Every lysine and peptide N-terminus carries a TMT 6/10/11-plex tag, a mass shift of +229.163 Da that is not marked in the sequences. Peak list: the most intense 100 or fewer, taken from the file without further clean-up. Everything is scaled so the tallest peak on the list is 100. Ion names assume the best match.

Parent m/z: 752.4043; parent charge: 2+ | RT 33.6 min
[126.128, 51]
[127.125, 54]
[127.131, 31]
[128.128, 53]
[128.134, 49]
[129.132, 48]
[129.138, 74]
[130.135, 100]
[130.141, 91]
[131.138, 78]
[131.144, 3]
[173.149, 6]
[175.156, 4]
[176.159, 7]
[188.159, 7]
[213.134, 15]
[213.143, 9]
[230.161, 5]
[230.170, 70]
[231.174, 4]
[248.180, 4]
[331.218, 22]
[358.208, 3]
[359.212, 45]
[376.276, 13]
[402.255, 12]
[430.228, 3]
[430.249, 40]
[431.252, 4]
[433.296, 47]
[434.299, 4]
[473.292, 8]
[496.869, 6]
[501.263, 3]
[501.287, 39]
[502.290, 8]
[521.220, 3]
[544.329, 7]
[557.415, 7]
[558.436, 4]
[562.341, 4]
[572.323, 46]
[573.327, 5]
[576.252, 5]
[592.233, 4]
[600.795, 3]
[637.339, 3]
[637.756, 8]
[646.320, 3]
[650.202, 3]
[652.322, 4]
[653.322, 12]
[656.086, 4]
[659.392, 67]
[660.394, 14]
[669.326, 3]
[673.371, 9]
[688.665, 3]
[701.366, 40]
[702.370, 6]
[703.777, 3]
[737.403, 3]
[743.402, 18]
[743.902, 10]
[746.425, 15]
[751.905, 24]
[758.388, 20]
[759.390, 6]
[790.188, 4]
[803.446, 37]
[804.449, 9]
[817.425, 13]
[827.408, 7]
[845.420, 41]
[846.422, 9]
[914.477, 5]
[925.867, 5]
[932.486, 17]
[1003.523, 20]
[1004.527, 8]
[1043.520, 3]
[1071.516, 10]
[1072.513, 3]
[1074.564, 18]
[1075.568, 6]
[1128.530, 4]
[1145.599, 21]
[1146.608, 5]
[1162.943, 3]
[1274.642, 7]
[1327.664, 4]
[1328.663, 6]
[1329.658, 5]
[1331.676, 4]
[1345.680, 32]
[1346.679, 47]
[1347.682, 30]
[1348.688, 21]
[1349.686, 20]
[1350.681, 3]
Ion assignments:
- 376.276: y(1)
- 433.296: y(2)
- 562.341: y(3)
- 659.392: y(4)
- 746.425: y(5)
- 803.446: y(6)
- 932.486: y(7)
- 1003.523: y(8)
- 1074.564: y(9)
- 1145.599: y(10)
- 359.212: b(1)
- 430.249: b(2)
- 501.287: b(3)
- 572.323: b(4)
- 701.366: b(5)
- 758.388: b(6)
- 845.420: b(7)
- 1071.516: b(9)
- 1128.530: b(10)
- 544.329: y(3)-H2O
- 914.477: y(7)-H2O
- 827.408: b(7)-H2O
- 331.218: a(1)
- 402.255: a(2)
- 473.292: a(3)
- 673.371: a(5)
- 817.425: a(7)
- 1043.520: a(9)
- 743.402: precursor-H2O 2+
- 230.170: intact tag
- 126.128: tag reporter
- 127.125: tag reporter
- 127.131: tag reporter
- 128.128: tag reporter
- 128.134: tag reporter
- 129.132: tag reporter
- 129.138: tag reporter
- 130.135: tag reporter
- 130.141: tag reporter
- 131.138: tag reporter
- 131.144: tag reporter
- 231.174: intact tag isotope
- 431.252: b(2) isotope
- 434.299: y(2) isotope
- 502.290: b(3) isotope
- 573.327: b(4) isotope
- 660.394: y(4) isotope
- 702.370: b(5) isotope
- 743.902: precursor-H2O 2+ isotope
- 759.390: b(6) isotope
- 804.449: y(6) isotope
- 846.422: b(7) isotope
- 1004.527: y(8) isotope
- 1072.513: b(9) isotope
- 1075.568: y(9) isotope
- 1146.608: y(10) isotope
Likeliest peptide: EAAAEGSPEGK (confidence 99%)
Molecular formula: C58[13C]8H108N14[15N]2O23 | Mass error: -2.8 ppm | Backbone bonds with an ion: 10 of 10 | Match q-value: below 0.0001 | Order not shown by the fragments: none

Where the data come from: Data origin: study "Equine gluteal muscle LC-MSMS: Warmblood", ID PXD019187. The analysed material came from Equus caballus. The study asks which molecular changes drive myofibrillar myopathy (MFM) in Warmblood horses. Gluteus medius biopsies from 5 MFM and 4 control Warmblood horses were profiled by TMT10 quantitative proteomics alongside a separate mRNA-seq dataset. Experimental condition: strain: Warmblood; material: gluteus medius muscle; mixed groups: myofibrillar myopathy and control horses in one TMT10 set; extract: RIPA buffer protein extract, tryptic peptides. Digestion protease: trypsin. Spectrometer: Q Exactive HF.